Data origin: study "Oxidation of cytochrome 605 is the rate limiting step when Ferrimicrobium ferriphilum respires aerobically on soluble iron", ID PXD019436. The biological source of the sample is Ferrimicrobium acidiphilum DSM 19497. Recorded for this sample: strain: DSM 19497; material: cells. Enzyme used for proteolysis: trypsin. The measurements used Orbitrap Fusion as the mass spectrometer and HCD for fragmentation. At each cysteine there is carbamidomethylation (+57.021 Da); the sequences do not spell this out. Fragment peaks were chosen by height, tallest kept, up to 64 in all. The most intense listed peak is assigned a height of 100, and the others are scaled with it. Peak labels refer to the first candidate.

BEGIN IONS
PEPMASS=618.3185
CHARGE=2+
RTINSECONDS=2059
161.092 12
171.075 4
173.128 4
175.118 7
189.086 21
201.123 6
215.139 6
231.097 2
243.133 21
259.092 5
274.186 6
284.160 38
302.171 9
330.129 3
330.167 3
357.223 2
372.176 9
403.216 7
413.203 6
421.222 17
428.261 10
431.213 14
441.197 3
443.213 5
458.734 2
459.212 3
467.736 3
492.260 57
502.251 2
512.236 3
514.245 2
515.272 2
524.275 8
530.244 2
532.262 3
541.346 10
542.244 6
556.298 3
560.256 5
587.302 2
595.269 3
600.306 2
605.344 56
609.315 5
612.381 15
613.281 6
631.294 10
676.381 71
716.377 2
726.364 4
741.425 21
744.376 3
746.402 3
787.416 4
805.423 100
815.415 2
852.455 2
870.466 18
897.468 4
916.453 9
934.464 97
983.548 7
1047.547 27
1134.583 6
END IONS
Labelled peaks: a2 = 161.09 | b2-H2O = 171.08 | internal SL-CO = 173.13 | y1 = 175.12 | b2 = 189.09 | internal SL = 201.12 | internal LE-CO = 215.14 | internal EE-CO = 231.10 | internal LE = 243.13 | internal EE = 259.09 | y2 = 274.19 | b3-H2O = 284.16 | b3 = 302.17 | internal EEA = 330.13 | internal SLE = 330.17 | y3-CH4SO = 357.22 | internal LEE = 372.18 | y7²⁺ = 403.22 | b4-H2O = 413.20 | y3 = 421.22 | y4-CH4SO = 428.26 | b4 = 431.21 | internal LEEA = 443.21 | y8-H2O²⁺ = 458.73 | y8²⁺ = 467.74 | y4 = 492.26 | y9-H2O²⁺ = 515.27 | y9²⁺ = 524.28 | a5 = 532.26 | y5-CH4SO = 541.35 | b5-H2O = 542.24 | b5 = 560.26 | y5 = 605.34 | prec-H2O²⁺ = 609.32 | y6-CH4SO = 612.38 | b6-H2O = 613.28 | b6 = 631.29 | y6 = 676.38 | a7 = 716.38 | b7-H2O = 726.36 | y7-CH4SO = 741.43 | b7 = 744.38 | y7-H2O = 787.42 | y7 = 805.42 | b8 = 815.42 | y8-CH4SO = 870.47 | y8-H2O = 916.45 | y8 = 934.46 | y9-CH4SO = 983.55 | y9 = 1047.55 | y10 = 1134.58
Best match: TSLEEALAM(+15.99)VR 0.99
Calculated monoisotopic mass: 1234.6227 Da | Explained intensity: 96% | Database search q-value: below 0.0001 | Protein: Citramalate synthase (leuA2, A0A0D8FW24) | Residues: 80-90 | Species: Ferrimicrobium acidiphilum | Observed mass: 1234.622 Da | Order not shown by the fragments: none